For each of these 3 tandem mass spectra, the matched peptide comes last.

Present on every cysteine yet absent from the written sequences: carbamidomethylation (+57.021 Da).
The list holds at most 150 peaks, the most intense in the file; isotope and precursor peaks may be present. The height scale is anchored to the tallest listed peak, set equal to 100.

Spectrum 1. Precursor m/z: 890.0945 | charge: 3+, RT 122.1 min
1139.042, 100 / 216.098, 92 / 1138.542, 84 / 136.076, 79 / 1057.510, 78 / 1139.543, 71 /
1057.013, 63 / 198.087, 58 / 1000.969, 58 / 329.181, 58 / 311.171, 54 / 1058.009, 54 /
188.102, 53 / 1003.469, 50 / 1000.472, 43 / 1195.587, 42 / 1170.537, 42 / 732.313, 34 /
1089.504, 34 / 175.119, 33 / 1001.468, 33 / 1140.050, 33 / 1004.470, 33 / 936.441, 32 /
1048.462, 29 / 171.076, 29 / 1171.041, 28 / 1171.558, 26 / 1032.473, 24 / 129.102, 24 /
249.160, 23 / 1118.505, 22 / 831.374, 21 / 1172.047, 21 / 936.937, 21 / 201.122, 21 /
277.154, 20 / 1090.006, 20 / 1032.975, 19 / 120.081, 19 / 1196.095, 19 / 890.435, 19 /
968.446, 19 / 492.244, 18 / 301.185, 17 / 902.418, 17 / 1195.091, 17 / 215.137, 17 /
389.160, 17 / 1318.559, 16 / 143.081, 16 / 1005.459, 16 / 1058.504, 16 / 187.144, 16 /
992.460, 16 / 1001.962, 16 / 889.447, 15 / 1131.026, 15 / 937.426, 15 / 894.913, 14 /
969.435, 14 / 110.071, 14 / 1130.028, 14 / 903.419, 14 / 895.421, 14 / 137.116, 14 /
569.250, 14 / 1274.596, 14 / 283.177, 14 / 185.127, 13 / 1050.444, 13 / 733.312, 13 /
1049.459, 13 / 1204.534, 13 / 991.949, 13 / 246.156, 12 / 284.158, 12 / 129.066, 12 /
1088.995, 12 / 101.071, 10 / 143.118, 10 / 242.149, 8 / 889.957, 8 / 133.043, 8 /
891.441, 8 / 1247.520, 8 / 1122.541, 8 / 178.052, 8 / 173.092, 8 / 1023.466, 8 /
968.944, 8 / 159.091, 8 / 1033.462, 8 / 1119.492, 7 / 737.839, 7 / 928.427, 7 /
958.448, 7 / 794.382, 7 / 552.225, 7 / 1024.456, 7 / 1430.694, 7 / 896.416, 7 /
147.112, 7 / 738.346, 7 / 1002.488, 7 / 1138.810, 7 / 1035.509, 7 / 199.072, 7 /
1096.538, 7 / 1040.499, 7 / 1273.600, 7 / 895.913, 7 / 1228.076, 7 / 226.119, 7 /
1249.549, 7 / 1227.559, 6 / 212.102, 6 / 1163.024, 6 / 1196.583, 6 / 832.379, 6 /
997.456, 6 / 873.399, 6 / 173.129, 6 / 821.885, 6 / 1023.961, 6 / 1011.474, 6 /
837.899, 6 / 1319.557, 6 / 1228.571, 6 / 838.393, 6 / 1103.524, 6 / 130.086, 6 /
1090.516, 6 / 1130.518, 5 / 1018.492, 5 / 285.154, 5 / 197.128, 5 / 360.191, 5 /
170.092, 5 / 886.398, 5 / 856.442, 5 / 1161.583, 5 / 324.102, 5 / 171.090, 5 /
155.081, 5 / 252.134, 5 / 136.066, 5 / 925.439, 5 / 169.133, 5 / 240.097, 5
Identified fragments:
* 101.07 = immonium Q
* 133.04 = immonium C(cam)
* 136.08 = immonium Y
* 155.08 = TA-H2O internal
* 173.09 = TA internal
* 173.13 = SL-CO internal
* 175.12 = y1
* 187.14 = TL-CO internal
* 188.10 = a2
* 197.13 = TL-H2O internal
* 198.09 = b2-H2O
* 199.07 = b2-NH3
* 201.12 = SL internal
* 215.14 = TL internal
* 216.10 = b2
* 242.15 = LQ internal
* 246.16 = y2
* 249.16 = LY-CO internal
* 277.15 = LY internal
* 301.19 = a3
* 311.17 = b3-H2O
* 324.10 = YC internal
* 329.18 = b3
* 389.16 = y3-NH3
* 492.24 = b4
* 552.23 = y4-NH3
* 569.25 = y4
* 732.31 = y5
* 733.31 = y5+i
* 737.84 = y12^2
* 738.35 = y12^2+i
* 794.38 = y13^2
* 831.37 = y6
* 832.38 = y6+i
* 837.90 = y14^2
* 838.39 = y14^2+i
* 886.40 = y15-NH3^2
* 894.91 = y15^2
* 895.42 = y15^2+i
* 902.42 = y7
* 903.42 = y7+i
* 936.44 = y16-CH4SO^2
* 936.94 = y16-CH4SO^2+i
* 968.45 = y16^2
* 968.94 = y16^2+i
* 1000.47 = y17-CH4SO^2
* 1000.97 = y17-CH4SO^2+i
* 1001.47 = y17-CH4SO^2+2i
* 1001.96 = y17-CH4SO^2+3i
* 1003.47 = y8
* 1004.47 = y8+i
* 1023.47 = y17-H2O^2
* 1023.96 = y17-H2O^2+i
* 1024.46 = y17-H2O^2+2i
* 1032.47 = y17^2
* 1032.98 = y17^2+i
* 1057.01 = y18-CH4SO^2
* 1057.51 = y18-CH4SO^2+i
* 1058.01 = y18-CH4SO^2+2i
* 1058.50 = y18-CH4SO^2+3i
* 1089.00 = y18^2
* 1118.51 = y9
* 1138.54 = y19-CH4SO^2
* 1139.04 = y19-CH4SO^2+i
* 1139.54 = y19-CH4SO^2+2i
* 1140.05 = y19-CH4SO^2+3i
* 1170.54 = y19^2
* 1171.04 = y19^2+i
* 1247.52 = y10
* 1318.56 = y11
* 1319.56 = y11+i
Ranked matches:
1. NTLYLQM[+15.9949]NSLRAEDTAVYYCAR | 99%
Elemental formula: C114H178N32O38S2
Mass error: +7.3 ppm

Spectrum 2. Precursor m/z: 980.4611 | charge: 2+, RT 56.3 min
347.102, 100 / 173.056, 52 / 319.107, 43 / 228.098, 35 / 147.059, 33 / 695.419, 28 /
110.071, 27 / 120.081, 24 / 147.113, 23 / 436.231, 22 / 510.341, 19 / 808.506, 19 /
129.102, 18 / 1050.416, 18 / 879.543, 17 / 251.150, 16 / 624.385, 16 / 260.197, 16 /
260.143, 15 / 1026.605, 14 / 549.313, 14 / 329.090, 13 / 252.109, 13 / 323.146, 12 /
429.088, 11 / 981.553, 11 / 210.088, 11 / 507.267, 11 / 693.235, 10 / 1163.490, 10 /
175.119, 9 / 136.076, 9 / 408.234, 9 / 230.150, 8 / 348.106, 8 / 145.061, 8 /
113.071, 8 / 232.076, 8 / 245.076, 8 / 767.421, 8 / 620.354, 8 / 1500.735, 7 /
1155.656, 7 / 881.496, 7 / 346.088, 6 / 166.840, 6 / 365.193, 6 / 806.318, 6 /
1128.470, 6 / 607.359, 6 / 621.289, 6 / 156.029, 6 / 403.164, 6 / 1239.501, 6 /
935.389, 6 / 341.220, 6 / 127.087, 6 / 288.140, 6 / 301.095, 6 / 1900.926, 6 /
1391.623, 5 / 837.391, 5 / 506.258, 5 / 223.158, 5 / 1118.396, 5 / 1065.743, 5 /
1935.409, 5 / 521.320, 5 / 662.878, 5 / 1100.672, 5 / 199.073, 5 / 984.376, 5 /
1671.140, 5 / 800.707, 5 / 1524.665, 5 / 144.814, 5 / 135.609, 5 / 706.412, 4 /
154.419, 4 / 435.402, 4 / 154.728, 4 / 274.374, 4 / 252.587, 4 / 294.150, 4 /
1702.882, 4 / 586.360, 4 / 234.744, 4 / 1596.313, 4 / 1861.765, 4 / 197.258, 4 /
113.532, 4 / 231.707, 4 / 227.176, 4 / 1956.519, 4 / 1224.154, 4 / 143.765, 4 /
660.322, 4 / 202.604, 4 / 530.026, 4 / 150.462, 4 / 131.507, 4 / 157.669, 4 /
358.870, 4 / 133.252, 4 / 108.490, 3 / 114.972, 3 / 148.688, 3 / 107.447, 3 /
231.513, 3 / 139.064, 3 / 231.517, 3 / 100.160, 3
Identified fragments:
* 110.07 = immonium H
* 120.08 = immonium F
* 129.10 = y1-H2O
* 147.11 = y1
* 260.20 = y2
* 319.11 = a3
* 323.15 = ANH internal
* 329.09 = b3-H2O
* 346.09 = DDD internal
* 347.10 = b3
* 348.11 = b3+i
* 365.19 = NHL internal
* 436.23 = LANH internal
* 510.34 = y4
* 607.36 = y5-NH3
* 624.39 = y5
* 695.42 = y6
* 808.51 = y7
* 879.54 = y8
* 1026.61 = y9
* 1155.66 = y10
* 1500.74 = y13
Ranked matches:
1. [+43.0058]-DGMLDDDEFALANHLIK | 99%
Elemental formula: C84H130N22O30S
Mass error: +1.7 ppm
Species: Homo sapiens

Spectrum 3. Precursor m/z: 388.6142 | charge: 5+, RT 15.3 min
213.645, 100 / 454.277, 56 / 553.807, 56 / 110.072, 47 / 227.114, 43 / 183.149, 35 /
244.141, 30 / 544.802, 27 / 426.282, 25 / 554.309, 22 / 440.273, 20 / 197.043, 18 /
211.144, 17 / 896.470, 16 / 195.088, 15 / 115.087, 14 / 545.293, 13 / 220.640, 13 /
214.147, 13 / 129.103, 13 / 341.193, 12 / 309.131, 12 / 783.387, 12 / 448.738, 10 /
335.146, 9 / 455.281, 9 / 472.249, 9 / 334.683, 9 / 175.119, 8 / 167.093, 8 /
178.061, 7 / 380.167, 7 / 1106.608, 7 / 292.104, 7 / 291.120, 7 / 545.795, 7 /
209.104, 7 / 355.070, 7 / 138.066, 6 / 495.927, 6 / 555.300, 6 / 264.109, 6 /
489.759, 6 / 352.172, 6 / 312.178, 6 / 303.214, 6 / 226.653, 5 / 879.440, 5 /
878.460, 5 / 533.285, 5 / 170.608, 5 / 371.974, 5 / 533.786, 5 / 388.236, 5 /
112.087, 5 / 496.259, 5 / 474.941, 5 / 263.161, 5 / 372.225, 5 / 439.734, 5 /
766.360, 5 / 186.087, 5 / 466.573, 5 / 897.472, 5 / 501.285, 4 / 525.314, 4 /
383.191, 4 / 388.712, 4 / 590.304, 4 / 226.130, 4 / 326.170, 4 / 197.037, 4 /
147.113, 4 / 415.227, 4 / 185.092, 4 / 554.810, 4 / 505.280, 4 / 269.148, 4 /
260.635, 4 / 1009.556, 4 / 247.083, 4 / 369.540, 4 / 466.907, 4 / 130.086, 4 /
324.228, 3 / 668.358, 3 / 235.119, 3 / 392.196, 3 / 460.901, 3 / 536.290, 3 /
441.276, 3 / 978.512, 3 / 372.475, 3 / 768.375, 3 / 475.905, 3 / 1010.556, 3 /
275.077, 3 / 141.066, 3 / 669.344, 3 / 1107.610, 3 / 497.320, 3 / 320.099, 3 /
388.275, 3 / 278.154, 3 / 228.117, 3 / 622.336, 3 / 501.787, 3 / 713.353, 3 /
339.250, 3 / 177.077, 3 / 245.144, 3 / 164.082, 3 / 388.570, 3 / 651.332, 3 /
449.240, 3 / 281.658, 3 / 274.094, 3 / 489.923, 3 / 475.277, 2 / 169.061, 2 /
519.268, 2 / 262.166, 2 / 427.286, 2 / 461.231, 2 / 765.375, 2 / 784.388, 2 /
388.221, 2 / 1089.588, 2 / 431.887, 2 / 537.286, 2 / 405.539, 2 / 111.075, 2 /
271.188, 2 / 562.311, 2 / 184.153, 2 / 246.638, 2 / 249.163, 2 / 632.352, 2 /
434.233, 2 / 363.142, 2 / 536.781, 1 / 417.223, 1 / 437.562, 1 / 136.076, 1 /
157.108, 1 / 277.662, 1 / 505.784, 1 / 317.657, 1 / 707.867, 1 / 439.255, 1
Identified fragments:
* 110.07 = immonium H
* 111.08 = immonium H+i
* 112.09 = immonium R-NH3
* 129.10 = y1-H2O
* 130.09 = y1-NH3
* 147.11 = y1
* 167.09 = GH-CO internal
* 183.15 = PL-CO internal
* 184.15 = PL-CO internal+i
* 186.09 = AN internal
* 195.09 = GH internal
* 211.14 = PL internal
* 220.64 = y3^2
* 226.13 = b2-H2O
* 227.11 = b2-NH3
* 228.12 = b2-NH3+i
* 235.12 = HP internal
* 244.14 = b2
* 245.14 = b2+i
* 263.16 = b5^2
* 278.15 = y4^2
* 303.21 = y2
* 309.13 = NGH internal
* 324.23 = PIL internal
* 341.19 = b3
* 369.54 = y9^3
* 380.17 = ANGH internal
* 392.20 = y6^2
* 415.23 = y10^3
* 417.22 = b8^2
* 426.28 = a4
* 427.29 = a4+i
* 434.23 = y11^3
* 440.27 = y3
* 441.28 = y3+i
* 448.74 = y7^2
* 449.24 = y7^2+i
* 454.28 = b4
* 455.28 = b4+i
* 472.25 = y12^3
* 495.93 = y13^3
* 496.26 = y13^3+i
* 497.32 = a5
* 505.28 = y8^2
* 505.78 = y8^2+i
* 525.31 = b5
* 537.29 = y4-H2O
* 545.29 = y9-NH3^2
* 545.80 = y9-NH3^2+i
* 553.81 = y9^2
* 554.31 = y9^2+i
* 554.81 = y9^2+2i
* 555.30 = y4
* 590.30 = PLANGH internal
* 622.34 = y10^2
* 669.34 = y5
* 707.87 = y12^2
* 766.36 = y6-NH3
* 783.39 = y6
* 784.39 = y6+i
* 879.44 = y7-NH3
* 896.47 = y7
* 897.47 = y7+i
* 1009.56 = y8
* 1010.56 = y8+i
* 1089.59 = y9-NH3
* 1106.61 = y9
* 1107.61 = y9+i
Ranked matches:
1. SRPLANGHPILNNN[+0.9840]HRK | 95%
Elemental formula: C82H135N31O24
Mass error: +2.6 ppm
Species: Homo sapiens

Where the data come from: The sample was obtained from Homo sapiens. Protease: trypsin. Fragmentation was done with HCD.